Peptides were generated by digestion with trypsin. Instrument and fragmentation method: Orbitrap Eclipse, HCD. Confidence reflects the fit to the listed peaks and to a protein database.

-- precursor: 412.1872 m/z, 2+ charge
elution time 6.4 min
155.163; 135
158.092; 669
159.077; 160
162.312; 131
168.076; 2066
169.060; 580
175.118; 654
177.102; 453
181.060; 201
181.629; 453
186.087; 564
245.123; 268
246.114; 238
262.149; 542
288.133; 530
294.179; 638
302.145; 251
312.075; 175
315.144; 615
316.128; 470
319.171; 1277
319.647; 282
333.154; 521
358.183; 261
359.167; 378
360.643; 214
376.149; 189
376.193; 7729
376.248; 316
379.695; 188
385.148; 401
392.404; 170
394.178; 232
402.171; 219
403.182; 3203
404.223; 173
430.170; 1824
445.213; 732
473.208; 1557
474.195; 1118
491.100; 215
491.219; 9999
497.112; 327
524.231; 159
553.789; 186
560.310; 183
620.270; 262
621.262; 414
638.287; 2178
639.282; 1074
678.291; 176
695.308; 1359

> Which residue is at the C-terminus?
R (arginine).

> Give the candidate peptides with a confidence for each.
  QGFN(+0.98)GGSR [near certain, 99%]

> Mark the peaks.
491.22 [y5] | 376.19 [y4] | 403.18 [p-H2O++] | 638.29 [y6] | 168.08 [b2-H2O] | 430.17 [b4-H2O] | 473.21 [y5-H2O] | 695.31 [y7] | 319.17 [y3] | 474.20 [y5-NH3] | 158.09 [a2] | 175.12 [y1] | 315.14 [b3-H2O] | 169.06 [b2-NH3] | 186.09 [b2] | 262.15 [y2] | 333.15 [b3] | 316.13 [b3-NH3] | 621.26 [y6-NH3] | 359.17 [y4-NH3] | 319.65 [y6++] | 245.12 [y2-NH3] | 620.27 [y6-H2O] | 358.18 [y4-H2O] | 302.15 [y3-NH3] | 246.11 [y5++]

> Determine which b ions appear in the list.
b2 and b3.

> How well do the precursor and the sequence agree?
The expected m/z is 412.1883, making the error -2.6 ppm.